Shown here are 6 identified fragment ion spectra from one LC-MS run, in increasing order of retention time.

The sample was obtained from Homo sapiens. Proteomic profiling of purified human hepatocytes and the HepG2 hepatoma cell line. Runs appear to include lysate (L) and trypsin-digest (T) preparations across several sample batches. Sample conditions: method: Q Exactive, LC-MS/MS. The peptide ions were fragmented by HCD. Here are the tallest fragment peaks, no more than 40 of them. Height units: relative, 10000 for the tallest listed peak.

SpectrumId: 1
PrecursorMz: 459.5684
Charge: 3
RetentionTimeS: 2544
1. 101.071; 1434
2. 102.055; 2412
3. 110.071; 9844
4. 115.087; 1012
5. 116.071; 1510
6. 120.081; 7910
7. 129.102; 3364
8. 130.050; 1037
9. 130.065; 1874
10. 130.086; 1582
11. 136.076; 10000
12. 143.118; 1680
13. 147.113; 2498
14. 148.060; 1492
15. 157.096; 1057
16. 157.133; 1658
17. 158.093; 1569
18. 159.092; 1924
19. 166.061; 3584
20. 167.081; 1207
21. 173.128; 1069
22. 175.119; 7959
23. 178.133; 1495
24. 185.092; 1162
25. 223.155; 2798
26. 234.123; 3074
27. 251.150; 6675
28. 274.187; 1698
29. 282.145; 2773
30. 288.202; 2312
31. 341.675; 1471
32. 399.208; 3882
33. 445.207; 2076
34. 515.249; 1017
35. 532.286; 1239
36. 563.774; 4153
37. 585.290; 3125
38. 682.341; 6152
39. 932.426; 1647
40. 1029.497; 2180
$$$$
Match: LHPPSYPWSHR [firm, 99%]
Molecular formula: C65H89N19O15
Error: +3.5 ppm
Protein match: Cytochrome c1, heme protein, mitochondrial (CYC1, P08574)
Protein positions: 89-99
Organism: Homo sapiens
Precursor neutral mass: 1375.683 Da
Annotation:
y1 175.119
y3 399.208
y4 585.290
y5 682.341
y5++ 341.675
y7 932.426
y8 1029.497
y8++ 515.249
y9++ 563.774
b2 251.150
b5 532.286
y1-NH3 158.093
a2 223.155
internal PS-CO 157.096
internal PS-H2O 167.081
internal PS 185.092
internal PPS 282.145
internal PPSY 445.207
H immonium 110.071
Y immonium 136.076
W immonium 159.092

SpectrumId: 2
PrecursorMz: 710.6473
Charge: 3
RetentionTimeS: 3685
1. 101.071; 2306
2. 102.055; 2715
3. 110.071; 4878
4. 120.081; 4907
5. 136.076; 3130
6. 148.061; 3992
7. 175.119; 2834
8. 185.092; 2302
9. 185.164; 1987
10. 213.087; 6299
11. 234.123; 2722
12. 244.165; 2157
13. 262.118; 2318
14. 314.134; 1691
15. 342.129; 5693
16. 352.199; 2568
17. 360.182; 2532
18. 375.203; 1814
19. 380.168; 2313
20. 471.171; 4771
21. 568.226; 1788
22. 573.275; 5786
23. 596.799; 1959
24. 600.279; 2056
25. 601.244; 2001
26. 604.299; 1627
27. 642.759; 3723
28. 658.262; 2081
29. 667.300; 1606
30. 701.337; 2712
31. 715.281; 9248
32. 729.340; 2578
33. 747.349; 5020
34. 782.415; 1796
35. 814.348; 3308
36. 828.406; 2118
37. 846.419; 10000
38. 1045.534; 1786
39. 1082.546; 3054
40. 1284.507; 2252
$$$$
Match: TIHM(ox)TFVPDEEVGGHQGME [firm, 99%]
Molecular formula: C90H136N24O32S2
Error: +0.3 ppm
Protein match: Aminoacylase-1 (ACY1, Q03154)
Protein positions: 138-156
Organism: Homo sapiens
Precursor neutral mass: 2128.920 Da
Annotation:
y1 148.061
y5 601.244
y6 658.262
y7 715.281
y8 814.348
y12 1284.507
y12++ 642.759
b3 352.199
b5 600.279
b6 747.349
b7 846.419
b6-H2O 729.340
b7-CH4SO 782.415
b7-H2O 828.406
internal PD-CO 185.092
internal PD 213.087
internal PDE 342.129
internal GGHQ 380.168
internal PDEE 471.171
Q immonium 101.071
E immonium 102.055
H immonium 110.071
F immonium 120.081

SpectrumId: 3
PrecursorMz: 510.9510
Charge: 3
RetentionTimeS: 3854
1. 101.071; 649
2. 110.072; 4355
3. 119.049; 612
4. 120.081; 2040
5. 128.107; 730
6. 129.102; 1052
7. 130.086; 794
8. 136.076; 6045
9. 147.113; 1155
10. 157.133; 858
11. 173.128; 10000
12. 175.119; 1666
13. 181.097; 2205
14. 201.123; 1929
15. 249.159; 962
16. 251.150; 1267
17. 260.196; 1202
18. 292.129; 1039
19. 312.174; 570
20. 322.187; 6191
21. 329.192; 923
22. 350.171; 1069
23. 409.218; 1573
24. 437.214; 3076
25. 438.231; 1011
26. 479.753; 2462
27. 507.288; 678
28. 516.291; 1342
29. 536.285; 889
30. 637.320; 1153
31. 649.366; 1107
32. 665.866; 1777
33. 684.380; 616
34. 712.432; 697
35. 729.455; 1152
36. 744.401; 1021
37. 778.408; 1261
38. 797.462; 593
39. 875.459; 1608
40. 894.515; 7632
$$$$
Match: SIADIHPIQVQPGR [firm, 99%]
Molecular formula: C67H111N21O20
Error: -0.2 ppm
Protein match: Phosphorylase b kinase regulatory subunit alpha, liver isoform (PHKA2, P46019)
Protein positions: 464-477
Organism: Homo sapiens
Precursor neutral mass: 1529.831 Da
Annotation:
y1 175.119
y3 329.192
y6 684.380
y7 797.462
y8 894.515
y9++ 516.291
y12++ 665.866
b2 201.123
b9-NH3++ 479.753
a2 173.128
internal IH 251.150
internal ADIH 437.214
Q immonium 101.071
H immonium 110.072

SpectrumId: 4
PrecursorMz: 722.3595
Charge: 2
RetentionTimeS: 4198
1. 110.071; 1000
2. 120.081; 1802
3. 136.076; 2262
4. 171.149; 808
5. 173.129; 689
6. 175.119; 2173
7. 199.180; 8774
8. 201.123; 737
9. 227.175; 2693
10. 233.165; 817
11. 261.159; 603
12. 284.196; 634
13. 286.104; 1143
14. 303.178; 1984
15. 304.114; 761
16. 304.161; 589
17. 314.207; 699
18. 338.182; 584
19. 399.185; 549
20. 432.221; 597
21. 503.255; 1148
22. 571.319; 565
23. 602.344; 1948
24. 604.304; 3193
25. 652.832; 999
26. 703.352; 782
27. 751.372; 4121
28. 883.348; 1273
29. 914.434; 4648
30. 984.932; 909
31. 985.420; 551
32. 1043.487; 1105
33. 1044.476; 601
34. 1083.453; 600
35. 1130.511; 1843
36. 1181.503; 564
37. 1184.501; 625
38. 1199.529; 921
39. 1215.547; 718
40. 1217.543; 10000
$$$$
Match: LISSEYFTAEQR [firm, 99%]
Molecular formula: C64H98N16O22
Error: +0.2 ppm
Protein match: Plectin (PLEC, Q15149)
Protein positions: 3393-3404
Organism: Homo sapiens
Precursor neutral mass: 1442.704 Da
Annotation:
y1 175.119
y2 303.178
y3 432.221
y4 503.255
y5 604.304
y6 751.372
y7 914.434
y8 1043.487
y9 1130.511
y10 1217.543
b2 227.175
b3 314.207
y10-H2O 1199.529
a2 199.180
internal IS-CO 173.129
internal IS 201.123
internal SSE-H2O 286.104
internal SSE 304.114
F immonium 120.081
Y immonium 136.076

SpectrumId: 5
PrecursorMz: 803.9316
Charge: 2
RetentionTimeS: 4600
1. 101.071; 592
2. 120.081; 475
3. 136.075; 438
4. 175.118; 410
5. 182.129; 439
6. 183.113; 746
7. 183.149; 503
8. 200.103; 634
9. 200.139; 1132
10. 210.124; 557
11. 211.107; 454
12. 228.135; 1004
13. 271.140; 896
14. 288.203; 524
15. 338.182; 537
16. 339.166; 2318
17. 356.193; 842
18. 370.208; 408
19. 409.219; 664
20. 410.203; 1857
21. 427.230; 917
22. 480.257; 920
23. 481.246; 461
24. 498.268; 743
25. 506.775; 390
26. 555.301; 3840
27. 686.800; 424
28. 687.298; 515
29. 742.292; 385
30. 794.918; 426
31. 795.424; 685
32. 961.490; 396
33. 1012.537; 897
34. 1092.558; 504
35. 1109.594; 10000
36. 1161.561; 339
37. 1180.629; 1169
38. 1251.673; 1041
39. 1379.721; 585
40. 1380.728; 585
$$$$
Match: QVQAAPPQGALEELR [firm, 99%]
Molecular formula: C69H115N21O23
Error: +0.7 ppm
Protein match: Optic atrophy 3 protein (OPA3, Q9H6K4)
Protein positions: 139-153
Organism: Homo sapiens
Precursor neutral mass: 1605.849 Da
Annotation:
y1 175.118
y2 288.203
y9 1012.537
y9++ 506.775
y10 1109.594
y10++ 555.301
y11 1180.629
y12 1251.673
y13 1379.721
b2 228.135
b3 356.193
b4 427.230
b5 498.268
b2-H2O 210.124
b2-NH3 211.107
b3-H2O 338.182
b3-NH3 339.166
b4-H2O 409.219
b4-NH3 410.203
b5-H2O 480.257
a1 101.071
a2 200.139
p-H2O++ 794.918
p-NH3++ 795.424
internal QA 200.103
internal QAA 271.140
internal VQAA 370.208
y13 13C 1380.728

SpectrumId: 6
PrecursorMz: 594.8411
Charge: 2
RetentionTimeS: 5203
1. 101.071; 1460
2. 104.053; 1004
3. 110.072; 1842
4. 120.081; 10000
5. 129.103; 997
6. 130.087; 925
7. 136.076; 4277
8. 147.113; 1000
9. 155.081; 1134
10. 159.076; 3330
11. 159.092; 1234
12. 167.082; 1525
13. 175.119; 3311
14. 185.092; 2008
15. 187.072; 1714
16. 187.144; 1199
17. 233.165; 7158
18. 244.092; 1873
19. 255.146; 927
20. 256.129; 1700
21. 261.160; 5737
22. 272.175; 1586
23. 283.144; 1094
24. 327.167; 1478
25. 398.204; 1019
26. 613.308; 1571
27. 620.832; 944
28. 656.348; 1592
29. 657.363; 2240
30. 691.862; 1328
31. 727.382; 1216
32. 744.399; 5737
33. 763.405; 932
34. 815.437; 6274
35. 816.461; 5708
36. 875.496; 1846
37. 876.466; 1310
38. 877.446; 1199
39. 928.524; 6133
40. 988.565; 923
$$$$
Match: FLLASGQLSPR [firm, 99%]
Molecular formula: C54H89N15O15
Error: +1.2 ppm
Protein match: Sterol 26-hydroxylase, mitochondrial (CYP27A1, Q02318)
Protein positions: 313-323
Organism: Homo sapiens
Precursor neutral mass: 1187.668 Da
Annotation:
y1 175.119
y2 272.175
y6 657.363
y7 744.399
y8 815.437
y9 928.524
b2 261.160
y2-NH3 255.146
a2 233.165
internal AS 159.076
internal SP-H2O 167.082
internal SP 185.092
Q immonium 101.071
F immonium 120.081